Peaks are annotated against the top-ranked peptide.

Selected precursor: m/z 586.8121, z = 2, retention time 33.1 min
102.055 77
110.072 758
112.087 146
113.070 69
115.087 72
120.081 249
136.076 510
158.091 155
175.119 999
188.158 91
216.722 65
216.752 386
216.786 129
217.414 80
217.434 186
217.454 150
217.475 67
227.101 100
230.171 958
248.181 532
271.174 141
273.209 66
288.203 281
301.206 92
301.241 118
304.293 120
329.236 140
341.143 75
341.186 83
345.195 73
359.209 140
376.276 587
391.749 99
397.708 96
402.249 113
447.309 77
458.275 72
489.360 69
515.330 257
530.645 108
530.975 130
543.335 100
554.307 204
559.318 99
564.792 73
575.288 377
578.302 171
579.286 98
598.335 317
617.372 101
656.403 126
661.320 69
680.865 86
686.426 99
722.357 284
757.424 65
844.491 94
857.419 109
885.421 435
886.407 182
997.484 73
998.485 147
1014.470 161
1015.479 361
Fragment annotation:
- y1, 175.119
- intact tag, 230.171
- imm Y, 136.076
- b5, 885.421
- b3, 575.288
- y4, 598.335
- b4, 722.357
- y2, 288.203
- imm F, 120.081
- prec-NH3^2, 578.302
- y1-NH3, 158.091
- imm R-NH3, 112.087
- y2-NH3, 271.174
- a5, 857.419
- imm E, 102.055
Putative peptide: [+229.1629]-ETDFYLR
How sure: confident, 98%
Mods: a TMT 6/10/11-plex tag on the N-terminus; Chemical formula: C51[13C]4H82N11[15N]O16; Monoisotopic mass: 1171.6076 Da; Precursor mass error: +1.7 ppm; Explained intensity: 42%; Protein: Activator of basal transcription 1 (Abt1, Q4KLM5); Residues: 183-189; Species: Rattus norvegicus; Measured neutral mass: 1171.610 Da; Order not shown by the fragments: E1-D3

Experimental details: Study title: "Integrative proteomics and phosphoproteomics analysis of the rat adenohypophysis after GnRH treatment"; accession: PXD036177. Sample: Rattus norvegicus. Sample conditions: material: adenohypophysis; multiplexed conditions: negative control and GnRH (gonadorelin) treated. The sample was digested using trypsin. Note that the data were acquired on Q Exactive HF with HCD fragmentation.